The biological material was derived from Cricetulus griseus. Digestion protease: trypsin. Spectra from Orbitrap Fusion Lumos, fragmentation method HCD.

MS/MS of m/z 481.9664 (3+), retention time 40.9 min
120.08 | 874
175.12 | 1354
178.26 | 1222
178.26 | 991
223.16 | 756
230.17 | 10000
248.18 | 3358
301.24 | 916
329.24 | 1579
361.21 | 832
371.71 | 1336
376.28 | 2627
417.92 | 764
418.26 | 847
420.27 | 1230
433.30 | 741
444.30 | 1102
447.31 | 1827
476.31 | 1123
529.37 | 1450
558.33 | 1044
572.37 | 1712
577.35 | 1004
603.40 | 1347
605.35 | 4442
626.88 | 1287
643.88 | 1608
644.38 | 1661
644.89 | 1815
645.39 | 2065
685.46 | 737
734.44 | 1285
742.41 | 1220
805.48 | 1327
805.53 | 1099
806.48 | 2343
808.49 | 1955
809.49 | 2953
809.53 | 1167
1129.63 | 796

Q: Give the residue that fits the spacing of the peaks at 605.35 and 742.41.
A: Gap of 137.06 observed, consistent with residue mass 137.06 for histidine (H).

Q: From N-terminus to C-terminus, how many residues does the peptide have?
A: Number of residues: 8.

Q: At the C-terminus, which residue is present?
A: R (arginine).

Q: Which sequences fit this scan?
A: (+229.16)-VFEHIGK(+229.16)R 99%

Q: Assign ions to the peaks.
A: 120.08 imm F | 175.12 y1 | 230.17 whole tag | 301.24 a1 | 329.24 b1 | 371.71 b4++ | 420.27 y5++ | 476.31 b2 | 558.33 y7++ | 572.37 y3-NH3 | 577.35 a3 | 605.35 b3 | 685.46 y4-NH3 | 742.41 b4

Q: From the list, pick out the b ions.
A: b1, b2, b3 and b4.

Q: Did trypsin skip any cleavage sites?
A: 1 found, after K7.

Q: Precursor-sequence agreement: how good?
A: The theoretical m/z is 481.9661, which gives an error of +0.7 ppm.